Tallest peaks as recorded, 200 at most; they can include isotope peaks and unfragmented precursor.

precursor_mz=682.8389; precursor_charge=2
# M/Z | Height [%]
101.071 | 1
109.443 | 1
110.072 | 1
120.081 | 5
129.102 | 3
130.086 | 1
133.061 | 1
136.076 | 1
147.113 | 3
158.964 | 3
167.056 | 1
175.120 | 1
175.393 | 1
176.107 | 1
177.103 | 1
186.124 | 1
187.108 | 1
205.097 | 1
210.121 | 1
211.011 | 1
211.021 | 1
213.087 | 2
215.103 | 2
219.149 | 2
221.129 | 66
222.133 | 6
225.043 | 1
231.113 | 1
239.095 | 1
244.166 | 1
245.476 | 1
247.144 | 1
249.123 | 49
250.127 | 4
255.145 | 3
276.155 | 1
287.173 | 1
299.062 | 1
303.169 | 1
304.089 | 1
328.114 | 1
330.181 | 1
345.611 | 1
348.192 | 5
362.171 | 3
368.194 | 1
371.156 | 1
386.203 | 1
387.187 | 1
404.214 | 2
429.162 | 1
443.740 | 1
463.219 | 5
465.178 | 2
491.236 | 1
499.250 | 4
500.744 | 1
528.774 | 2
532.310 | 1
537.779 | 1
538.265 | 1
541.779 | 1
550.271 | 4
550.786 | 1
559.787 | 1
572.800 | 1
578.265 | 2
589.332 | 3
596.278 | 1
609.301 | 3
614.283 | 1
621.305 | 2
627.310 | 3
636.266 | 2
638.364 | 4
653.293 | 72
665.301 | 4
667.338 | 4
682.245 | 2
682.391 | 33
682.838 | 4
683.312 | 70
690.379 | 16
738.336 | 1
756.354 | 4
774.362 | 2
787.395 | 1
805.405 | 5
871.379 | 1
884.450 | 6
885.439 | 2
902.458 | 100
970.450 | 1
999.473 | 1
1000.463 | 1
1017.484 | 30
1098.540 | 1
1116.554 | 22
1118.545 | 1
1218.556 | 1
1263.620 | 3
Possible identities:
1. TFVDPDTGKQEK (prob. 99%)
Modifications: none
Chemical formula: C59H93N15O22
Matched intensity: 61%
Bond coverage: 11 of 11
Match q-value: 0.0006
Protein match: ABC efflux transporter, FtsX-domain permease protein (NVIE_028560, A0A060HPR4)
Protein positions: 184-195
Taxon: Nitrososphaera viennensis
Observed mass: 1363.663 Da
Stretches of unproven order: none
What each peak is:
902.458 y8
221.129 a2
249.123 b2
1017.484 y9
1116.554 y10
690.379 y6
884.450 y8-18
222.133 a2 M+1
463.219 b4
348.192 b3
805.405 y7
120.081 immonium F
250.127 b2 M+1
682.838 prec(2+)
499.250 int. PDTGK
550.271 y10-17(2+)
129.102 y1-18
1263.620 y11
362.171 int. FVD
589.332 y5
147.113 y1
627.310 int. PDTGKQ
404.214 y3
219.149 int. FV-28
213.087 int. DP
215.103 int. VD
885.439 y8-17
101.071 immonium Q
386.203 y3-18
187.108 int. VD-28
999.473 y9-18
330.181 b3-18
387.187 y3-17
130.086 y1-17
247.144 int. FV
1000.463 y9-17
276.155 y2
429.162 int. DPDT
1218.556 b11
532.310 y4
328.114 int. DPD
787.395 y7-18
287.173 int. TGK
186.124 int. GK
1098.540 y10-18
231.113 b2-18
371.156 int. PDTG

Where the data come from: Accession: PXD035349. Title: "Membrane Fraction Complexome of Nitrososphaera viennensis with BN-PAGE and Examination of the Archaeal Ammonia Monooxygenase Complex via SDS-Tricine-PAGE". Organism: Nitrososphaera viennensis EN76. The protease here was trypsin. For these measurements the instrument was Q Exactive HF. Fragments with a clear isotope pattern were recalculated as singly charged ions.